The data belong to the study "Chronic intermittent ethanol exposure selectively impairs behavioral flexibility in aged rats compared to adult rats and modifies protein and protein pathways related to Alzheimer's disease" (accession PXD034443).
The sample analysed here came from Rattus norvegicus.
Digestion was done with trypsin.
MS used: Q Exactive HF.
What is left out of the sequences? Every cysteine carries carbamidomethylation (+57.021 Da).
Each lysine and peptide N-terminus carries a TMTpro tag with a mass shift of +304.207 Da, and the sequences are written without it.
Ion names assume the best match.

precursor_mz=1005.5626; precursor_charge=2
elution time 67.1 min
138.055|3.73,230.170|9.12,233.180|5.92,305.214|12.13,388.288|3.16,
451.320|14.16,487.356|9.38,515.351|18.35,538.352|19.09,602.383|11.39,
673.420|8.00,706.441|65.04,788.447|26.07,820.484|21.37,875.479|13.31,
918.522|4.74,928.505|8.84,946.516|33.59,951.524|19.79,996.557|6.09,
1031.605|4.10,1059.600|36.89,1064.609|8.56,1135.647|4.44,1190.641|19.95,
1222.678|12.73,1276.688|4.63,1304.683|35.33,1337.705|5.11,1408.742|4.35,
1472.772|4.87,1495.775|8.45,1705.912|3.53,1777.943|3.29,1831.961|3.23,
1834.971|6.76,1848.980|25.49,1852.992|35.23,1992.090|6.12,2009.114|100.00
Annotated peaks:
m/z 706.441: y4
m/z 1059.600: b8
m/z 1304.683: b10
m/z 946.516: b7
m/z 788.447: b5
m/z 820.484: y5
m/z 1190.641: b9
m/z 951.524: y6
m/z 538.352: y2
m/z 515.351: b2
m/z 451.320: y1
m/z 875.479: b6
m/z 1222.678: y9
m/z 305.214: intact tag
m/z 602.383: b3
m/z 487.356: a2
m/z 928.505: b7-H2O
m/z 1064.609: y7
m/z 1495.775: y12
m/z 673.420: b4
m/z 996.557: precursor-H2O++
m/z 1337.705: y10
m/z 1472.772: b12
m/z 918.522: a7
m/z 1276.688: a10
m/z 1135.647: y8
m/z 1408.742: y11
m/z 1031.605: a8
Peptide candidates:
1) PISADSAIMNPASK (99%)
Error: -0.3 ppm | Cleavages seen: 11 of 13 | Protein: Clathrin heavy chain 1 (Cltc, P11442) | Position in protein: 65-78 | Organism: Rattus norvegicus | Precursor neutral mass: 2009.111 Da